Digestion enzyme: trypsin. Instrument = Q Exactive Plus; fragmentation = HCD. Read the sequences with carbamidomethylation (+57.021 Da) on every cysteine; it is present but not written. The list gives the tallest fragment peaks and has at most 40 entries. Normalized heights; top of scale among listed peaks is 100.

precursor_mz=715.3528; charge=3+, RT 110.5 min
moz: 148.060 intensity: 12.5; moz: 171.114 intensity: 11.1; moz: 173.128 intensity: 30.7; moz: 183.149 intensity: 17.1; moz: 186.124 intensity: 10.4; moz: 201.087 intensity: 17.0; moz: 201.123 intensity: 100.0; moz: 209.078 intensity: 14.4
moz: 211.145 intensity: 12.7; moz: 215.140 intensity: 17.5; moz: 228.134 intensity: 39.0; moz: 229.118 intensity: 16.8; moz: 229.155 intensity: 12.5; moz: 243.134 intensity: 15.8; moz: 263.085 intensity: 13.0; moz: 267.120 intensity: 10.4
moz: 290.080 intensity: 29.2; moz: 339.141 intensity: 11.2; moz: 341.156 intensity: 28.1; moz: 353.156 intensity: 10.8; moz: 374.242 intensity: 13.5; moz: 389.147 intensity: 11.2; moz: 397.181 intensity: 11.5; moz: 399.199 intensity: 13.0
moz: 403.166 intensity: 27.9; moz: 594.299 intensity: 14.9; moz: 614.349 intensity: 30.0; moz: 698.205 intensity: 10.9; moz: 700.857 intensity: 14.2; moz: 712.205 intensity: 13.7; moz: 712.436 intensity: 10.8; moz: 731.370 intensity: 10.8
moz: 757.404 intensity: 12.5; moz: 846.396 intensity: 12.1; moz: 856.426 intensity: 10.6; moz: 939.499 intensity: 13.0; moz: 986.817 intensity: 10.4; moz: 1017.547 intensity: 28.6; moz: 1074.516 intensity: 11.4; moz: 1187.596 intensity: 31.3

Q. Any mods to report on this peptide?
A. No, there is none to report.

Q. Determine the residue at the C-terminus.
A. It is lysine (K).

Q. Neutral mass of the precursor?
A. The value is 2143.037 Da, the product of (m/z − 1.00728) and 3.

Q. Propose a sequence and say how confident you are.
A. DLCELLNVLDIDHSSVSSK (probable)

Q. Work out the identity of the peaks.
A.
a2 201.123
b2 229.118
b3 389.147
int(LCE) 403.166
y6 594.299
y13++ 700.857
y7 731.370
y14++ 757.404
y8 846.396
y10 1074.516
y11 1187.596

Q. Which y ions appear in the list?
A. y6, y7, y8, y10, y11, y13 and y14.